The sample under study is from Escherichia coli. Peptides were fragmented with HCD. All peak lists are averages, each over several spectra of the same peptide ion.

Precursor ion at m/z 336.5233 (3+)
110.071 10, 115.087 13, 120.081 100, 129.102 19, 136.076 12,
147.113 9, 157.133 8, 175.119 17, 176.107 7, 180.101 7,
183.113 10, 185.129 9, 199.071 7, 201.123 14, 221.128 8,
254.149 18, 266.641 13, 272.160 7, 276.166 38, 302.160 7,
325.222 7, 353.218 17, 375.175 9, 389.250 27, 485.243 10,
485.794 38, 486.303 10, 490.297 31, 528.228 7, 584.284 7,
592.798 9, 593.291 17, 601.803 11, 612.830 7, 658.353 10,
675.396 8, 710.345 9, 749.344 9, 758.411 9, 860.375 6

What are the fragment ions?
y1 175.119
y2 276.166
y3 389.250
y4 490.297
b2 185.129
b3 272.160
b3-18 254.149
b4-18 353.218
a2 157.133

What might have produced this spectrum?
LASVM[+15.9949]TLTR
Certainty: secure